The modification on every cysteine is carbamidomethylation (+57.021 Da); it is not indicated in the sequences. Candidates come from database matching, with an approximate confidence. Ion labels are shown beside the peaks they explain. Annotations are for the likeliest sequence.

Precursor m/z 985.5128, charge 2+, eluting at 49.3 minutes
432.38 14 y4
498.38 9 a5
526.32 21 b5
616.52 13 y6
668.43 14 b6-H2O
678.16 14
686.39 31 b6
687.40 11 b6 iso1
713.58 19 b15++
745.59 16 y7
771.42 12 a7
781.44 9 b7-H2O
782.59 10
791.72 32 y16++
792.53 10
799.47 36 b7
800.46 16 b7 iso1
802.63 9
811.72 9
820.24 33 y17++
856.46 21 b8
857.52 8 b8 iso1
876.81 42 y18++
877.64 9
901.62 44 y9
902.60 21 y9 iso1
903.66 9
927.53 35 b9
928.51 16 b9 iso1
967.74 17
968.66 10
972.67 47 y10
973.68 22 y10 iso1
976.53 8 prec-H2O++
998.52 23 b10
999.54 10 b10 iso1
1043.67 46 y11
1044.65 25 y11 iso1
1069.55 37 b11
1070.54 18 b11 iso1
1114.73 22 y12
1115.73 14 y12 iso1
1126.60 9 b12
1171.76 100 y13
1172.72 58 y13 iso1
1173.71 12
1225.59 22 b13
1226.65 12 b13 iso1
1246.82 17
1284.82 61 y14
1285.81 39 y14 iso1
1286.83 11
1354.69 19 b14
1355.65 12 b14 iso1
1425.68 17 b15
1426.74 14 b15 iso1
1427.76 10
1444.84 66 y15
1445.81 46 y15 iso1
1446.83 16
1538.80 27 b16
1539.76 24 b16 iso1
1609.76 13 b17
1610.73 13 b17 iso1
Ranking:
1. SMIGHCLGAAAGVEAIATLK | 99%
Modified residues: only the fixed ones | Share of listed intensity explained: 89% | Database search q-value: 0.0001 | Protein: 3-oxoacyl-[acyl-carrier-protein] synthase (CHLRE_11g467723v5, A0A2K3D7U3) | Observed mass: 1969.011 Da | Order not fixed by the main ion series: S1-M2, T18-K20

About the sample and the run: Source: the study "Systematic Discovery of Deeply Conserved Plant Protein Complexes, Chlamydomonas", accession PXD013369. Material from Chlamydomonas reinhardtii was analysed. Conditions of this sample: run type: fraction series; material: whole cells; fraction: 50. For digestion, trypsin was used. Fragmentation | CID. Fragment m/z values are accurate only to about 0.5.